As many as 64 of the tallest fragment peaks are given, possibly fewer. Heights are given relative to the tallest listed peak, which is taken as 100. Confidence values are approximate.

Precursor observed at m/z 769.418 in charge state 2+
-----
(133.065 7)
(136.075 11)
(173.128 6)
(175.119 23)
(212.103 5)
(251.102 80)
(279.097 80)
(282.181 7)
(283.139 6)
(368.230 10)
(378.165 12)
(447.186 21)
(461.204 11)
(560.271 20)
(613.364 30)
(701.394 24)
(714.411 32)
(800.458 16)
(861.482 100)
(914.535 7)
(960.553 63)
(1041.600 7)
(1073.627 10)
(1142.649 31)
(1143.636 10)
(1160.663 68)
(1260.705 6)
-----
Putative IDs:
  DYVSLVFTPLLDR: 99%
Modified residues: none; Elemental formula: C72H112N16O21; Theoretical neutral mass: 1536.8188 Da; Intensity explained: 84%; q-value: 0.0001; From protein: Protein STU2 (STU2, P46675); Species: Saccharomyces cerevisiae; Neutral mass: 1536.821 Da
Fragment annotation: 136.075 [Imm-Y], 175.119 [y1], 251.102 [a2], 279.097 [b2], 378.165 [b3], 447.186 [b4-H2O], 560.271 [b5-H2O], 613.364 [y5], 714.411 [y6], 861.482 [y7], 960.553 [y8], 1073.627 [y9], 1142.649 [y10-H2O], 1143.636 [y10-NH3], 1160.663 [y10]

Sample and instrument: The sample under study is from Saccharomyces cerevisiae. Sample conditions: strain: BY4741; material: cells; genotype: NAT3-protein A tagged; treatment: bait Nat3p (NatB); extract: IgG affinity purification of translating ribosomes (sel-TRAP). Proteins were subjected to digestion with trypsin. Instrument = Q Exactive; fragmentation = HCD.